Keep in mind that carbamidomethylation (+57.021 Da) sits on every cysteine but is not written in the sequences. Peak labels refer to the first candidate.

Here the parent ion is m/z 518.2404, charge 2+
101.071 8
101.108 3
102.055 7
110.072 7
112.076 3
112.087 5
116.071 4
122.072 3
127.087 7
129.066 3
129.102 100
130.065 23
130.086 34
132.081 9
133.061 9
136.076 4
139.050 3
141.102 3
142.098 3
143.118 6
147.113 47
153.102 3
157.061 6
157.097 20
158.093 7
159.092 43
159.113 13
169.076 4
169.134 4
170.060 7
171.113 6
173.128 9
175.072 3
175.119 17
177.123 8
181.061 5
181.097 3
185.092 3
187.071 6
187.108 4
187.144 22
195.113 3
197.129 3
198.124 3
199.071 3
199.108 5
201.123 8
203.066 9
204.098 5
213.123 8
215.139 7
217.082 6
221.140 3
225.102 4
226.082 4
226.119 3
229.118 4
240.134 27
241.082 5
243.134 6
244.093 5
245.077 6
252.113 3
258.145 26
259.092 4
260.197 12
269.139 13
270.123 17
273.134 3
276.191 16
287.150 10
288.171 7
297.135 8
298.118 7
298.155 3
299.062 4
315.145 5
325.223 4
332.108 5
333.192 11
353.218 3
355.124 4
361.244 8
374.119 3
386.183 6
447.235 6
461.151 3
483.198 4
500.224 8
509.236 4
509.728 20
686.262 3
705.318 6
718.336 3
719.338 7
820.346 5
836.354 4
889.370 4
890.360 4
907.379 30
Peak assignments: {"a1": 101.108, "immonium E": 102.055, "y1-H2O": 129.102, "y1-NH3": 130.086, "y1": 147.113, "immonium W": 159.092, "b2-H2O": 198.124, "b2-NH3": 199.108, "internal-SDE": 332.108, "y2": 333.192, "internal-DEE": 374.119, "y3": 447.235, "internal-SDEE": 461.151, "parent-H2O++": 509.236, "parent-NH3++": 509.728, "b6-NH3": 686.262, "y5": 705.318, "y6": 820.346, "b7": 889.370, "y7-NH3": 890.360, "y7": 907.379}
Best candidate: KSDEENWK
Match confidence: very strong
PTMs: none
Formula: C44H66N12O17
Calculated monoisotopic mass: 1034.4669 Da
Matched intensity: 38%
Bonds covered: 6 of 7
Residues the ladder does not order: none

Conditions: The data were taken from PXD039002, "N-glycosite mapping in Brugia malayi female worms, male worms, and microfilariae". Organism of origin: Brugia malayi. Experimental condition: material: microfilariae; time: microfilariae; treatment: PNGase F deglycosylation in 18O water; extract: total tryptic peptides (no enrichment). Proteins were digested with trypsin. The mass spectrometer used was Q Exactive, with HCD as the fragmentation method.